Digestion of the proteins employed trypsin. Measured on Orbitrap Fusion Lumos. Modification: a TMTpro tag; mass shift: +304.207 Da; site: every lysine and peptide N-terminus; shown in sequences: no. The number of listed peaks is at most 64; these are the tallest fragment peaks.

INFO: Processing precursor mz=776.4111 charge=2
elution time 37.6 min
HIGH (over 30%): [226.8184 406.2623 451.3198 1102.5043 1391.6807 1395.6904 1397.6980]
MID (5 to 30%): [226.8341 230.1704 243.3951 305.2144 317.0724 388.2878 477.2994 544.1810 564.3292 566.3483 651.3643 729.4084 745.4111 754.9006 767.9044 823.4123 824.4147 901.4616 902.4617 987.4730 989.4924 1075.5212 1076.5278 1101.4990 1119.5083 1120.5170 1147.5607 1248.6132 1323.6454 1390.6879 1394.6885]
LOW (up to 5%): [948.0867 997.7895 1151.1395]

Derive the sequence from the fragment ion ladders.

Precursor at m/z 776.4111 and 2+, hence neutral mass 1550.808 Da.

y ions, from the C-terminus, starting at water plus a proton (19.018):
y1 451.3198: +432.3020 = K(+304.21)
y2 566.3483: +115.0285 = tentatively D
y3 729.4084: +163.0601 = Y
y5 901.4616: +172.0532 = perhaps D + G (order unknown)
y7 1075.5212: +174.0596 = perhaps A + C, or S + S (order unknown)
From the last y ion to the whole peptide (MH+): 476.29 = perhaps A + T, after taking off the terminal +304.21 (order unknown)

b ladder, read from the N-terminal end, beginning with a proton (1.007):
b1 406.2623: +405.2550 = T with the terminal +304.21
b2 477.2994: +71.0371 = A
b3 564.3292: +87.0298 = S
b4 651.3643: +87.0351 = S
b6 823.4123: +172.0480 = perhaps D + G (order unknown)
b8 1101.4990: +278.0867 = perhaps D + Y, or M + M(+15.99) (order unknown)
From: last b ion; to: whole peptide (MH+ - H2O); difference: 432.31 = K(+304.21)

So far the sequence reads TASS{172.0480}Y{115.0285}K, with masses in place of the unread parts.

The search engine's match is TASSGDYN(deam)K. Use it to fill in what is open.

GD accounts for the 172.0480 gap (calc. 172.048).
N(deam) accounts for the 115.0285 gap (calc. 115.027).
Peptide mass: 1550.807 Da (calculated).

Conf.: secure
Ion assignments:
305.2144 tag ion
406.2623 b1
451.3198 y1
477.2994 b2
564.3292 b3
566.3483 y2
651.3643 b4
729.4084 y3
767.9044 precursor-17(2+)
823.4123 b6
824.4147 b6 isotope
901.4616 y5
1075.5212 y7
1101.4990 b8